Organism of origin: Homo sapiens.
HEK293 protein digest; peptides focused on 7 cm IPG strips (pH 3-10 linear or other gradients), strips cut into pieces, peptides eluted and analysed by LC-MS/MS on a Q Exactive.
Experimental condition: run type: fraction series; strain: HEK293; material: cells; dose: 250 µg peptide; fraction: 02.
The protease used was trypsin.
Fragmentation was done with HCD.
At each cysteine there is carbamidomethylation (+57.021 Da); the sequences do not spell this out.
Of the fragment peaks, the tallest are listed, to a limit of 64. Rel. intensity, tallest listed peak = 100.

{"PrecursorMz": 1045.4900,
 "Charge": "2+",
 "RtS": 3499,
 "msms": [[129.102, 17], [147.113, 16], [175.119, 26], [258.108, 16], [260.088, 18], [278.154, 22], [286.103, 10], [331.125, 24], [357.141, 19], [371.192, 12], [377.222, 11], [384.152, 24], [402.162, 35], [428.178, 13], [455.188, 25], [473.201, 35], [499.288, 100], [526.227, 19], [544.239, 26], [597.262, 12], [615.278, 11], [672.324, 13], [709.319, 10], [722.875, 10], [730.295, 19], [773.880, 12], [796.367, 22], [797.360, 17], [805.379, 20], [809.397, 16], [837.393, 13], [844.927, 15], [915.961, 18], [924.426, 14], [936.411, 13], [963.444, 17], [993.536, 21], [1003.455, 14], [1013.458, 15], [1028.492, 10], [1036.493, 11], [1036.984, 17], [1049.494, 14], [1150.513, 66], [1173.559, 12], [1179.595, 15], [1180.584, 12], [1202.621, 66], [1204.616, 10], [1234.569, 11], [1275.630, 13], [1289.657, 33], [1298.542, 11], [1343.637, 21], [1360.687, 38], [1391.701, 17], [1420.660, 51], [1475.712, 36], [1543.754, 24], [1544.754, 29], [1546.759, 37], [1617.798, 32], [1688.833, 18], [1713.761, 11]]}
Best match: SGDAAAAADASPSLNREEVMK
Reliability: 99%
Alternatives: none in contention
Formula: C84H140N26O34S | Monoisotopic mass: 2088.9746 Da | Explained intensity: 51%
Labelled peaks:
y1-18 129.102
y1 147.113
int(DAA) 258.108
b3 260.088
y2 278.154
b4 331.125
y3 377.222
b5-18 384.152
b5 402.162
b6-18 455.188
b6 473.201
b7-18 526.227
b7 544.239
b8-18 597.262
b8 615.278
b9 730.295
y14^2+ 773.880
y15^2+ 809.397
y16^2+ 844.927
y18^2+ 915.961
b20-18^2+ 963.444
parent-18^2+ 1036.493
parent-17^2+ 1036.984
y10 1202.621
y11 1289.657
y12 1360.687
y13 1475.712
y14 1546.759
y15 1617.798
y16 1688.833
b18 1713.761